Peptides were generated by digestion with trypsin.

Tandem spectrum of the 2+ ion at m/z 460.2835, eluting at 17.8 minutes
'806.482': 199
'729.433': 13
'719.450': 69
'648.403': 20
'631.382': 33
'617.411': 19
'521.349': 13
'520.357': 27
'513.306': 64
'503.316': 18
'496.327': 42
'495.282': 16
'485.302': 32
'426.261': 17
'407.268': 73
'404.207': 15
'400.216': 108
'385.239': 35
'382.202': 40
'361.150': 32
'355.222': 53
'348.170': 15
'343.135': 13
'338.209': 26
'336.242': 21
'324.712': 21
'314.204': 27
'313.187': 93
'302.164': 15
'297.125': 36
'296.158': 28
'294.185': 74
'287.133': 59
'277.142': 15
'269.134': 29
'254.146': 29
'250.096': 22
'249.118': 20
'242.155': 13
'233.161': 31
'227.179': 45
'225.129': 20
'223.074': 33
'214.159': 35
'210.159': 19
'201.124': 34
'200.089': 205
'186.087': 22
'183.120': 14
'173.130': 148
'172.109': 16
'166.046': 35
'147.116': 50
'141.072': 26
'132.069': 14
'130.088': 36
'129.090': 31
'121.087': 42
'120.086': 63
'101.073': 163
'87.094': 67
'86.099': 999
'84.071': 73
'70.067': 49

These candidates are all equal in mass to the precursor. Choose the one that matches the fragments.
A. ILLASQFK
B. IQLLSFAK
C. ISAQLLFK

Which one? C, ISAQLLFK. Tally of matched b and y ions: 4 for A, 4 for B and 11 for C.

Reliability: 99%
Ions assigned:
147.116 → y1
294.185 → y2
407.268 → y3
520.357 → y4
648.403 → y5
324.712 → y5(2+)
719.450 → y6
806.482 → y7
201.124 → b2
400.216 → b4
513.306 → b5
130.088 → y1-NH3
503.316 → y4-NH3
631.382 → y5-NH3
183.120 → b2-H2O
254.146 → b3-H2O
382.202 → b4-H2O
495.282 → b5-H2O
173.130 → a2
214.159 → int QL-CO
227.179 → int LL
242.155 → int QL
287.133 → int SAQ
313.187 → int AQL
86.099 → imm L/I
101.073 → imm Q